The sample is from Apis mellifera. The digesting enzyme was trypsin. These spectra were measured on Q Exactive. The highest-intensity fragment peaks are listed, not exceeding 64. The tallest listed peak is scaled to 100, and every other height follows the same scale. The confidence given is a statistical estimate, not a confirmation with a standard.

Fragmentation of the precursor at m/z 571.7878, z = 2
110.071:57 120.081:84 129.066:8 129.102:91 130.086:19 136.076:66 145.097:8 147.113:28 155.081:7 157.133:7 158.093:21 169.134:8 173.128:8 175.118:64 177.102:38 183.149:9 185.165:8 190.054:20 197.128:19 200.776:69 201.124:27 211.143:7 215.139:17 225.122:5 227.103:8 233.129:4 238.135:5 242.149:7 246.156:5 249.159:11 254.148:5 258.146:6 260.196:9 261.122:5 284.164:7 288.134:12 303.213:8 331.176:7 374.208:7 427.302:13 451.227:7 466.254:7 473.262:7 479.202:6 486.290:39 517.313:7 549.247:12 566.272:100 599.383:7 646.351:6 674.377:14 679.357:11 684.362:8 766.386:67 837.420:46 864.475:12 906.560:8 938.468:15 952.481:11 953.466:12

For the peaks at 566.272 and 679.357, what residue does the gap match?
The gap equals 113.085 and corresponds to leucine or isoleucine (L/I), which has a residue mass of 113.084.

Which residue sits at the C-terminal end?
Arginine (R)

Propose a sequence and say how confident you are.
1. GFTASIPYMR (very high, 99%)

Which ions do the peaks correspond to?
120.08 = immonium F | 136.08 = immonium Y | 158.09 = y1-NH3 | 173.13 = int(SI-CO) | 175.12 = y1 | 177.10 = a2 | 183.15 = int(IP-CO) | 201.12 = int(SI) | 211.14 = int(IP) | 233.13 = int(PY-CO) | 261.12 = int(PY) | 288.13 = b3-H2O | 374.21 = int(IPY) | 549.25 = y4-NH3 | 566.27 = y4 | 679.36 = y5 | 766.39 = y6 | 837.42 = b8 | 938.47 = y8

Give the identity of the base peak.
m/z: 566.272 | Ion: y4 | Description: the last 4 residues (PYMR), charge 1+

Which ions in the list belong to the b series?
b8.